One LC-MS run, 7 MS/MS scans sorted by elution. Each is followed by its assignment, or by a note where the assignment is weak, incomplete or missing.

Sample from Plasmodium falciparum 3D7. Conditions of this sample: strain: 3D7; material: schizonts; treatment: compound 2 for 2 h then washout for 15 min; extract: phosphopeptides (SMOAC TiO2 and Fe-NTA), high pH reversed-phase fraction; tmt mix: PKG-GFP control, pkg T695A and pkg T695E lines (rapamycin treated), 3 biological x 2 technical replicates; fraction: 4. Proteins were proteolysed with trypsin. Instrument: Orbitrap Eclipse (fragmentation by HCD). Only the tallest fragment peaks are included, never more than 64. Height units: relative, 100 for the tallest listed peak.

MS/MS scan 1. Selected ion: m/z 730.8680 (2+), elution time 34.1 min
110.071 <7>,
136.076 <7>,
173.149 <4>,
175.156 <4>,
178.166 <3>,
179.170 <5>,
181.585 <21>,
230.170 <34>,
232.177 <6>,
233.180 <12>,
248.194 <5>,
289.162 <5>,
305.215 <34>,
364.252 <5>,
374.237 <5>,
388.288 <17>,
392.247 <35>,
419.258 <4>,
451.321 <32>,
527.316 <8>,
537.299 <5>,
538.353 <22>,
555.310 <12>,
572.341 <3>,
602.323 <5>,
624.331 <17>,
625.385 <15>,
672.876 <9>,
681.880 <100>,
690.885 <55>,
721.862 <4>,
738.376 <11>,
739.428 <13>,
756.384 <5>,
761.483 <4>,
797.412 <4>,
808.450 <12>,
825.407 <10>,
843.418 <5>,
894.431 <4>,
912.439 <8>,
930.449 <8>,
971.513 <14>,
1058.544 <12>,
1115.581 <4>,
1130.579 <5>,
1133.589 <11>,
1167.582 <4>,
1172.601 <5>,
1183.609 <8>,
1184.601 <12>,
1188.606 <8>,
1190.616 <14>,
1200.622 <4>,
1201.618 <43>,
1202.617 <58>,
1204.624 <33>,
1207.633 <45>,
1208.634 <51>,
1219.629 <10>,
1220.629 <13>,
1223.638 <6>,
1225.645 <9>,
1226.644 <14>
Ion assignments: y1 at 451.32, y2 at 538.35, y3 at 625.39, y4 at 739.43, b1 at 392.25, b2 at 555.31, y5-H3PO4 at 808.45, y6-H3PO4 at 971.51, b2-H2O at 537.30, b3-H3PO4 at 624.33, b4-H3PO4 at 738.38, b5-H3PO4 at 825.41, b6-H3PO4 at 912.44, a1 at 364.25, a2 at 527.32, precursor-H3PO4(2+) at 681.88, precursor-H2O(2+) at 721.86, imm. Y at 136.08, cleaved tag at 305.22
Ranked matches:
1. (tmtpro)-SYS(ph)NSSK(tmtpro) (0.99)
Molecular formula: C47[13C]14H100N11[15N]4O23P
Monoisotopic mass: 1459.7205 Da

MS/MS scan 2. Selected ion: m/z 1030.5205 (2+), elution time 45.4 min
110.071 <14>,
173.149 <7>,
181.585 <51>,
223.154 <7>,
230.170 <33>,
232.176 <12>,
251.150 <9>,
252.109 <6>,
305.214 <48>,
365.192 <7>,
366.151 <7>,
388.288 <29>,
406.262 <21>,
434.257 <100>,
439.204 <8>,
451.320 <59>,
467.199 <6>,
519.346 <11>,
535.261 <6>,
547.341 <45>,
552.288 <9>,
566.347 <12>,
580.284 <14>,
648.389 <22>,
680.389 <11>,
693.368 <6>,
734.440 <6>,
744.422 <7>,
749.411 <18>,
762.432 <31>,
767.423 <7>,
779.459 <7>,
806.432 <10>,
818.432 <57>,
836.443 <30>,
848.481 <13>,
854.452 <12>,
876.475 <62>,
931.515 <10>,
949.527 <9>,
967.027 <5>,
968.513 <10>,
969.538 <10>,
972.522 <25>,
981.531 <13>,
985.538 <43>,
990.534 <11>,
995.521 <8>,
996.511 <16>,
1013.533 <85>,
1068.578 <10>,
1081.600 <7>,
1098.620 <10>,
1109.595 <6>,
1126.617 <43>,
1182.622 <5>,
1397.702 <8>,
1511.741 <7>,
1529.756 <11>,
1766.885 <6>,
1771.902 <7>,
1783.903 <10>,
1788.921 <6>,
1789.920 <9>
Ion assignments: y1 at 451.32, y2 at 566.35, y3 at 680.39, y4 at 767.42, b1 at 434.26, b2 at 547.34, b3 at 648.39, b4 at 762.43, b5 at 876.48, b6 at 1013.53, b7 at 1126.62, y4-H2O at 749.41, y5-H3PO4 at 836.44, y6-H3PO4 at 949.53, b4-H2O at 744.42, b6-H2O at 995.52, b6-NH3 at 996.51, b7-NH3 at 1109.60, b11-H3PO4 at 1511.74, a1 at 406.26, a2 at 519.35, a4 at 734.44, a5 at 848.48, a6 at 985.54, a7 at 1098.62, precursor-H3PO4(2+) at 981.53, int(HL-CO) at 223.15, int(HL) at 251.15, int(NH) at 252.11, int(NHL) at 365.19, int(NNH) at 366.15, int(TNNH) at 467.20, imm. H at 110.07, cleaved tag at 305.21
Ranked matches:
1. (tmtpro)-EITNNHLS(ph)SNDK(tmtpro) (0.60)
2. (tmtpro)-EITNNHLSS(ph)NDK(tmtpro) (0.40)
The doubt is over which residue is modified.

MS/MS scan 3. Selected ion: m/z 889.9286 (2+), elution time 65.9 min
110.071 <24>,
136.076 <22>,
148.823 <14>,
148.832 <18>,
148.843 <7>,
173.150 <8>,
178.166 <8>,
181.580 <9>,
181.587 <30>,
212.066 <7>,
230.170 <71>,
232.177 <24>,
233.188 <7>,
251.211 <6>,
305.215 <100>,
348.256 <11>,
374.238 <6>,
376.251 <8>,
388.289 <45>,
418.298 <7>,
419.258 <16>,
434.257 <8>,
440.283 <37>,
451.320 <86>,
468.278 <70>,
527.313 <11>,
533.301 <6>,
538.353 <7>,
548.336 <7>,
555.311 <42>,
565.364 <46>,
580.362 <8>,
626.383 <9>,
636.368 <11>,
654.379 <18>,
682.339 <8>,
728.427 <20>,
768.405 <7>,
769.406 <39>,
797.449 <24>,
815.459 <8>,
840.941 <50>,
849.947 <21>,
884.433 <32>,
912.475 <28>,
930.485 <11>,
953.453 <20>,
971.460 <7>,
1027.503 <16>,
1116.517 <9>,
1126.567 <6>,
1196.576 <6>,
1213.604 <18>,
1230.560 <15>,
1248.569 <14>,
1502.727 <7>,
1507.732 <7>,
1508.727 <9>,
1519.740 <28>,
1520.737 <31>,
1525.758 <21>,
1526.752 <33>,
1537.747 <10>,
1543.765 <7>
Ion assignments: y1 at 451.32, y2 at 565.36, y3 at 728.43, b1 at 468.28, b2 at 555.31, b3 at 654.38, b4 at 769.41, b5 at 884.43, y2-NH3 at 548.34, y4-H3PO4 at 797.45, y5-H3PO4 at 912.48, y6-H3PO4 at 1027.50, y7-H3PO4 at 1126.57, y8-H3PO4 at 1213.60, b3-H2O at 636.37, b6-H3PO4 at 953.45, b7-H3PO4 at 1116.52, b8-H3PO4 at 1230.56, a1 at 440.28, a2 at 527.31, a3 at 626.38, precursor-H3PO4(2+) at 840.94, imm. Y at 136.08, cleaved tag at 305.22
Ranked matches:
1. (tmtpro)-YSVDDS(ph)YNK(tmtpro) (0.99)
Molecular formula: C63[13C]14H118N13[15N]4O28P
Monoisotopic mass: 1777.8421 Da

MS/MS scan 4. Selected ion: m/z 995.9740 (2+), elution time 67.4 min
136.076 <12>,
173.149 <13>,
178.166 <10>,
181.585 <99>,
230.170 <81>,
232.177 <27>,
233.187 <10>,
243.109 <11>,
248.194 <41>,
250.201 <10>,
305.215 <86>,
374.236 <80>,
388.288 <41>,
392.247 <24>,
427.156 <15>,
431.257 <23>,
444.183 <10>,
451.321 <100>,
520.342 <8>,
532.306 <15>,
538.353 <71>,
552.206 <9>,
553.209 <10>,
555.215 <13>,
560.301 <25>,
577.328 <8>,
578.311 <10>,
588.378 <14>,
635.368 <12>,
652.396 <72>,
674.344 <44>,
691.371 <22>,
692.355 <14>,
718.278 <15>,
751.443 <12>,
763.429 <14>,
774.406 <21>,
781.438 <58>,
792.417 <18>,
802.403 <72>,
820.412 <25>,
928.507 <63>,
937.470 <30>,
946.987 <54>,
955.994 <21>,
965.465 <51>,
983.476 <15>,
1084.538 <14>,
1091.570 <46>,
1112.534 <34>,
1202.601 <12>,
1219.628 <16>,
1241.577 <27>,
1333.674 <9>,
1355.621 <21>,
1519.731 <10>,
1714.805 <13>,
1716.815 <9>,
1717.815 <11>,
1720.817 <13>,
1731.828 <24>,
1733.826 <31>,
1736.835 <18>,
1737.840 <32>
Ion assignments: y1 at 451.32, y2 at 538.35, y3 at 652.40, y4 at 781.44, y5 at 928.51, y6 at 1091.57, y7 at 1219.63, y8 at 1333.67, y10 at 1519.73, y2-H2O at 520.34, y3-NH3 at 635.37, y4-H2O at 763.43, y7-NH3 at 1202.60, b2-H3PO4 at 431.26, b3-H3PO4 at 560.30, b4-H3PO4 at 674.34, b5-H3PO4 at 802.40, b6-H3PO4 at 965.47, b7-H3PO4 at 1112.53, b8-H3PO4 at 1241.58, b9-H3PO4 at 1355.62, precursor-H3PO4(2+) at 946.99, int(NQ) at 243.11, imm. Y at 136.08, cleaved tag at 305.22
Ranked matches:
1. (tmtpro)-S(ph)GENQYFENSK(tmtpro) (0.99)
Molecular formula: C71[13C]14H130N17[15N]4O31P
Monoisotopic mass: 1989.9330 Da

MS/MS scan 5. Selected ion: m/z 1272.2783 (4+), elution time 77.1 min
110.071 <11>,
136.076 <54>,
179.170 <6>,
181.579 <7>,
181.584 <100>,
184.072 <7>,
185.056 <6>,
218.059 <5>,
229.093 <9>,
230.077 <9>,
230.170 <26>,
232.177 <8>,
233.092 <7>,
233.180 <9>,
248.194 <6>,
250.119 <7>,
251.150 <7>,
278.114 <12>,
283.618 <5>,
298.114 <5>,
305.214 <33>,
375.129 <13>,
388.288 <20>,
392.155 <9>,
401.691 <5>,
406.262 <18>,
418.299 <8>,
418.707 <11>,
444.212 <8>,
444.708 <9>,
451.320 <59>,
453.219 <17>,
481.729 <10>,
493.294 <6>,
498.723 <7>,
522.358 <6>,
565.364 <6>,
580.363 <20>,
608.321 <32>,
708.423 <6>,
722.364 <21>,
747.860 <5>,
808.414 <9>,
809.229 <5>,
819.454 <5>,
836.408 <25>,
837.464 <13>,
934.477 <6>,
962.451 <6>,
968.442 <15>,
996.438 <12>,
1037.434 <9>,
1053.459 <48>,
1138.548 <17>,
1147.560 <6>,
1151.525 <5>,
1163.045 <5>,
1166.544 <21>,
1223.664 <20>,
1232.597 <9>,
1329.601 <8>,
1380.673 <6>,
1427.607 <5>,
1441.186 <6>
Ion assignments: y1 at 451.32, y2 at 580.36, y3 at 708.42, y4 at 837.46, b1 at 406.26, b2 at 493.29, b3 at 608.32, b4 at 722.36, b5 at 836.41, b6 at 996.44, b7 at 1053.46, b8 at 1166.54, b9 at 1329.60, y4-H2O at 819.45, y5-NH3 at 934.48, a5 at 808.41, a6 at 968.44, a8 at 1138.55, int(C(cam)G) at 218.06, int(NN) at 229.09, int(DN) at 230.08, int(YN-CO) at 250.12, int(HL) at 251.15, int(YN) at 278.11, int(YNN) at 392.16, imm. H at 110.07, imm. Y at 136.08, cleaved tag at 305.21
Ranked matches:
1. (tmtpro)-TSDNNC(cam)GIYNNYNNDDDDDNNSNIDNHLFS(ph)M(ox)ENEQEK(tmtpro) (0.50)
2. (tmtpro)-TSDNNC(cam)GIYNNYNNDDDDDNNS(ph)NIDNHLFSM(ox)ENEQEK(tmtpro) (0.30)
3. (tmtpro)-TSDNNC(cam)GIYNNY(ph)NNDDDDDNNSNIDNHLFSM(ox)ENEQEK(tmtpro) (0.05)
The doubt is over which residue is modified.

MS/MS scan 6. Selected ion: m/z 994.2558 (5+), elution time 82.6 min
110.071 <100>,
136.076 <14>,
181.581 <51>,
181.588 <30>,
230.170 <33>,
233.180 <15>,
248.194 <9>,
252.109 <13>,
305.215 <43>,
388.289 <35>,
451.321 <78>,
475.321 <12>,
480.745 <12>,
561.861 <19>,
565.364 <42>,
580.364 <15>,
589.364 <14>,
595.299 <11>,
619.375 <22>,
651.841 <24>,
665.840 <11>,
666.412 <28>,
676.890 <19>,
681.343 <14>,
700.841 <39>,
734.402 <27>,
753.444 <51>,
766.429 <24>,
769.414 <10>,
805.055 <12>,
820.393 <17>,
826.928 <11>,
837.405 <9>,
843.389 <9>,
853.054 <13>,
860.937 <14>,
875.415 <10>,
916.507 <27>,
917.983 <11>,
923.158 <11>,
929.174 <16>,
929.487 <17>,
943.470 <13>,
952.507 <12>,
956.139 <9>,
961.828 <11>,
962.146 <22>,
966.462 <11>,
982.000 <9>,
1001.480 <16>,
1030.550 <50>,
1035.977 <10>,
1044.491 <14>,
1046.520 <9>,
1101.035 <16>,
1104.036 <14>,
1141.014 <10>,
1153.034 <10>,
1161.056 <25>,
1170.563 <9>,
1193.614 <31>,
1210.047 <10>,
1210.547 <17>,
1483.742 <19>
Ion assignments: y1 at 451.32, y2 at 565.36, y3 at 666.41, y4 at 753.44, y5 at 916.51, y6 at 1030.55, y7 at 1193.61, y8(2+) at 665.84, y15(2+) at 1044.49, y16(2+) at 1101.04, b2 at 475.32, b3 at 589.36, b5(2+) at 561.86, b6(2+) at 619.38, b7(2+) at 676.89, b8(2+) at 734.40, b10(2+) at 875.42, y15-NH3(2+) at 1035.98, b12-H3PO4(2+) at 966.46, b15-H3PO4(2+) at 1153.03, b16-H3PO4(2+) at 1210.05, int(NH) at 252.11, imm. H at 110.07, imm. Y at 136.08, cleaved tag at 305.22, b16-H3PO4(2+) isotope at 1210.55
Ranked matches:
1. (tmtpro)-GINTK(tmtpro)DDDS(ph)DS(ph)IEEDNHLLSNDVNNNHYNYSTNK(tmtpro) (0.98)
Molecular formula: C183[13C]21H317N51[15N]6O82P2
Monoisotopic mass: 4966.2389 Da

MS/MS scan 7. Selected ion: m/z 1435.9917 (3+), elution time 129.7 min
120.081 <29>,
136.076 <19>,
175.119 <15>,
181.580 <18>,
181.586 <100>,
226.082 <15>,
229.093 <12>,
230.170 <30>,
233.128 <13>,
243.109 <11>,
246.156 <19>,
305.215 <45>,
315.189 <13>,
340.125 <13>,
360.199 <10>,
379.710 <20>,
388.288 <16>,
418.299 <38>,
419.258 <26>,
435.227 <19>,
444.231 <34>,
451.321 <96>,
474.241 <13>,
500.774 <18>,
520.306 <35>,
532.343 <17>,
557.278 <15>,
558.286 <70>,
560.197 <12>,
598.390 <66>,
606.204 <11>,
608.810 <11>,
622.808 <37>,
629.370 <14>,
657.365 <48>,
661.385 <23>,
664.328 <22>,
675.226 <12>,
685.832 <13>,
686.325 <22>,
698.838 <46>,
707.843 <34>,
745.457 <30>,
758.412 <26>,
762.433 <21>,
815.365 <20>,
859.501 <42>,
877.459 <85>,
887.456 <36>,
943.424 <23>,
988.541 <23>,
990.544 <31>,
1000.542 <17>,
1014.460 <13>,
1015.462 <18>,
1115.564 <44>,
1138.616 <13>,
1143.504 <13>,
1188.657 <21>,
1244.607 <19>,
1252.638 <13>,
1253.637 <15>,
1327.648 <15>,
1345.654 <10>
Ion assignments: y1 at 451.32, y2 at 598.39, y3 at 745.46, y4 at 859.50, y5 at 988.54, y7 at 1188.66, b1 at 419.26, b2 at 520.31, b3 at 657.37, b4 at 758.41, b4(2+) at 379.71, b5 at 887.46, b5(2+) at 444.23, b6 at 1000.54, b6(2+) at 500.77, b7 at 1115.56, b7(2+) at 558.29, b8 at 1244.61, b8(2+) at 622.81, b9 at 1345.65, b5-H2O(2+) at 435.23, b9-H2O at 1327.65, b9-H2O(2+) at 664.33, b10-H3PO4(2+) at 707.84, a3 at 629.37, int(NN) at 229.09, int(QN) at 243.11, int(PYDDD) at 606.20, imm. F at 120.08, imm. Y at 136.08, cleaved tag at 305.22
Ranked matches:
1. (tmtpro)-NTHTELDETS(ph)IQNNLDSPYDDDSESLENFFK(tmtpro) (0.50)
2. (tmtpro)-NTHTELDETSIQNNLDS(ph)PYDDDSESLENFFK(tmtpro) (0.20)
3. (tmtpro)-NTHTELDET(ph)SIQNNLDSPYDDDSESLENFFK(tmtpro) (0.20)
4. (tmtpro)-NTHTELDETSIQNNLDSPYDDDS(ph)ESLENFFK(tmtpro) (0.05)
The doubt is over which residue is modified.